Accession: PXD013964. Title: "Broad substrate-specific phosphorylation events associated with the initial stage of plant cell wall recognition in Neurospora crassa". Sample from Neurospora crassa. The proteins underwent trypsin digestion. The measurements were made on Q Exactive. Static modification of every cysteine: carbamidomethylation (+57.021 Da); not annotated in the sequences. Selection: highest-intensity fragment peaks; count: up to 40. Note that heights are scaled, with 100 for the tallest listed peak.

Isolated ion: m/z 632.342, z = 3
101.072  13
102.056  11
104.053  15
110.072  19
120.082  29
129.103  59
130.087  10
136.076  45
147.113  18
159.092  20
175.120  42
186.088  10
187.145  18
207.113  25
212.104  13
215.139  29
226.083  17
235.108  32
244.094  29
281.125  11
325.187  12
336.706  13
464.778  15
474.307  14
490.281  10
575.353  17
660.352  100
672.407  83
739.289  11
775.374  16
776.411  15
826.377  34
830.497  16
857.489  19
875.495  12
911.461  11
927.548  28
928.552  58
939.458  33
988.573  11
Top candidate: YTFREELVGQPTSLVR (prob. 0.90)
Modified residues: none; Formula: C85H135N23O26; Theoretical neutral mass: 1893.9949 Da; Matched intensity: 37%; From protein: Elongator complex protein 3 (elp3, Q1K825); Position in protein: 475-490; Measured neutral mass: 1894.004 Da; Order not fixed by the main ion series: Y1-E6, G9-Q10, S13-V15
Annotated peaks: 175.12 [y1], 474.31 [y4], 575.35 [y5], 672.41 [y6], 336.71 [y6^2+], 857.49 [y8], 826.38 [b6], 939.46 [b7], 911.46 [a7], 101.07 [imm. Q], 102.06 [imm. E], 120.08 [imm. F], 136.08 [imm. Y]